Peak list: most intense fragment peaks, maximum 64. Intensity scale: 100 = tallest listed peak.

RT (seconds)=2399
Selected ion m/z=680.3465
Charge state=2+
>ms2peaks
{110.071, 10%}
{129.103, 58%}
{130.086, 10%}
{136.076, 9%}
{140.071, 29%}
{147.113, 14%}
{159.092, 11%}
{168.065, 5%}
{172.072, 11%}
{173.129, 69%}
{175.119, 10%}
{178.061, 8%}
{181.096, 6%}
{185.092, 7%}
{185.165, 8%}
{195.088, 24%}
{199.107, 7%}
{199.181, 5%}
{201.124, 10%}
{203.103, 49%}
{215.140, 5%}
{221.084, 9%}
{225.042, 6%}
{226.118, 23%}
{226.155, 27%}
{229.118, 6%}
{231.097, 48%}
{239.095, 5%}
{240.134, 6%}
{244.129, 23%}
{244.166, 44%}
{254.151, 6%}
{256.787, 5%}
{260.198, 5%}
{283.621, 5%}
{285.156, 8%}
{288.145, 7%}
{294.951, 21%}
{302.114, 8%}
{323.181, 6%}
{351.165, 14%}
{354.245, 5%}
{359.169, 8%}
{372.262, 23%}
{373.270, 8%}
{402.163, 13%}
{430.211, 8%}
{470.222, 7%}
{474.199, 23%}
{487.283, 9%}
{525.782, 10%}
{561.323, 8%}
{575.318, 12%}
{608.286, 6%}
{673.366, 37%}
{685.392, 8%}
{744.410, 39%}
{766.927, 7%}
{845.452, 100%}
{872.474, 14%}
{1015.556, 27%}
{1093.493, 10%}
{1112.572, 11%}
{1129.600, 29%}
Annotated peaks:
845.452 → y7
129.103 → y1-H2O
203.103 → a2
231.097 → b2
244.166 → y2
744.410 → y6
673.366 → y5
1129.600 → y10
226.155 → y2-H2O
1015.556 → y9
474.199 → internal-TAWD
244.129 → internal-DK
372.262 → y3
147.113 → y1
402.163 → b4
159.092 → imm(W)
172.072 → internal-NG
1112.572 → y10-NH3
130.086 → y1-NH3
487.283 → y4
430.211 → internal-WDK
359.169 → internal-TAW
302.114 → internal-WD
285.156 → internal-NGL
215.140 → internal-LT
Candidate: TENGLTAWDKPK
Est. probability: 99%
PTMs: none; Monoisotopic mass: 1358.6830 Da; Source protein: Thyroid hormone receptor beta (THRB, P10828); Position in protein: 7-18; Organism: Homo sapiens; Order not fixed by the main ion series: T1-E2

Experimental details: In terms of species, the sample is from Homo sapiens. MS2 fragmentation method: HCD.